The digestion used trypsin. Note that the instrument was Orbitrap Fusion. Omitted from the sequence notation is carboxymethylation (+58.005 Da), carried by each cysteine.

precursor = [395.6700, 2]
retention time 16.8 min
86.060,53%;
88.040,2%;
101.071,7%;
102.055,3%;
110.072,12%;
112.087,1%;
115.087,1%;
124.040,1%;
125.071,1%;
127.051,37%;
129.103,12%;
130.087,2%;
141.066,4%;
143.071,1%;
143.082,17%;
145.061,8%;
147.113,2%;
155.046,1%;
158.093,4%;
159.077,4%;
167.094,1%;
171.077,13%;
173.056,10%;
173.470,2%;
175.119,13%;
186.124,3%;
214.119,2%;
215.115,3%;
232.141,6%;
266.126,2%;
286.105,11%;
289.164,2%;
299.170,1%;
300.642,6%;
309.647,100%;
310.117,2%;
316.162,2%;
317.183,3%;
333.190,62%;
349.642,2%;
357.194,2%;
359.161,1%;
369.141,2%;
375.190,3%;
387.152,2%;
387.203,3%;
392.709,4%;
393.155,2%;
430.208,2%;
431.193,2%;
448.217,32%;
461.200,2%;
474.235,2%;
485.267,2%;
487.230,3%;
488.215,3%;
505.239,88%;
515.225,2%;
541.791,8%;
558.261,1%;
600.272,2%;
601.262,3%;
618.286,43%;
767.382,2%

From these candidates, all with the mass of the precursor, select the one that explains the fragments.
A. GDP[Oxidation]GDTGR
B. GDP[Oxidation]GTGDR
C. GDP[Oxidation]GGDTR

Final answer: A, GDP[Oxidation]GDTGR. b and y ion matches: 9 for A, 7 for B and 7 for C.

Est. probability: 90%
What each peak is: immonium D at 88.040, immonium R-NH3 at 112.087, int. TG-H2O at 141.066, int. P[Oxidation]G-CO at 143.082, a2 at 145.061, b2-H2O at 155.046, y1-NH3 at 158.093, int. TG at 159.077, int. P[Oxidation]G at 171.077, b2 at 173.056, y1 at 175.119, y2-NH3 at 215.115, y2 at 232.141, b3 at 286.105, y6-H2O++ at 300.642, y6++ at 309.647, y3-NH3 at 316.162, y3 at 333.190, int. P[Oxidation]GDT at 387.152, y4-H2O at 430.208, y4-NH3 at 431.193, y4 at 448.217, y5-H2O at 487.230, y5-NH3 at 488.215, y5 at 505.239, y6-H2O at 600.272, y6-NH3 at 601.262, y6 at 618.286